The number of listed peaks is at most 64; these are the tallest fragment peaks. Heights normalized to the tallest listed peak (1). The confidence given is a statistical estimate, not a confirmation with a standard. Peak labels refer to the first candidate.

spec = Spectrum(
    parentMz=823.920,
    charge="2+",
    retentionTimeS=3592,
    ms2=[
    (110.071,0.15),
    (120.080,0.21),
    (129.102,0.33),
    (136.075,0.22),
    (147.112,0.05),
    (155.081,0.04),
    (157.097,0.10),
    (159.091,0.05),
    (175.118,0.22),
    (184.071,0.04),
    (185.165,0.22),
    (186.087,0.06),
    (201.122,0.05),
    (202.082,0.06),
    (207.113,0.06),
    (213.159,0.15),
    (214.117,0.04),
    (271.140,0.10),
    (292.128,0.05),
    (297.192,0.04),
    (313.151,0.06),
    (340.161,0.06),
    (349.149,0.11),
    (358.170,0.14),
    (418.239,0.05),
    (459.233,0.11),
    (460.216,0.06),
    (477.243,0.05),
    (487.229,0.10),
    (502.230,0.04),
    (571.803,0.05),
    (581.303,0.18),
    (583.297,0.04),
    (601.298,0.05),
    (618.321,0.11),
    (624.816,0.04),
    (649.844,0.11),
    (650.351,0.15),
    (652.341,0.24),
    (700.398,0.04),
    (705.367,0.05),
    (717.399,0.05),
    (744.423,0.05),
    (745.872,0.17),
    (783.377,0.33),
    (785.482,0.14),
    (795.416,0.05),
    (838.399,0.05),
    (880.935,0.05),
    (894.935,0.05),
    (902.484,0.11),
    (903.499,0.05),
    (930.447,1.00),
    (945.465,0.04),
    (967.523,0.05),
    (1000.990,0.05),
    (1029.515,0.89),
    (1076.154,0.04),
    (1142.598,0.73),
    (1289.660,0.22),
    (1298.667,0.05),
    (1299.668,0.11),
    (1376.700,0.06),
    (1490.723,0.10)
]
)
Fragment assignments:
* 120.08 = Imm-F
* 129.10 = a2
* 136.08 = Imm-Y
* 157.10 = b2
* 175.12 = y1
* 184.07 = internal-NS-H2O
* 185.17 = internal-LV-CO
* 202.08 = internal-NS
* 213.16 = internal-LV
* 214.12 = internal-VN
* 271.14 = b3
* 340.16 = b4-H2O
* 349.15 = internal-NSF
* 358.17 = b4
* 418.24 = y3
* 487.23 = b5-H2O
* 571.80 = y9²⁺
* 581.30 = y4
* 601.30 = b6-NH3
* 618.32 = b6
* 652.34 = y5
* 717.40 = b7
* 745.87 = y12²⁺
* 783.38 = y6
* 795.42 = y13²⁺
* 930.45 = y7
* 1029.52 = y8
* 1142.60 = y9
* 1289.66 = y10
* 1376.70 = y11
Sequence: GVNSFLVFMAYKDR, probability 99%
PTMs: none
Formula: C76H115N19O20S
Share of listed intensity explained: 73%
Protein match: Dihydropyrimidinase-related protein 4 (DPYSL4, O14531)
Residues: 160-173
Organism: Homo sapiens
Precursor neutral mass: 1645.825 Da
Order taken from the database: K12-D13

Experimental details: Derived from Homo sapiens. The digestion used trypsin. Fragmentation type: HCD.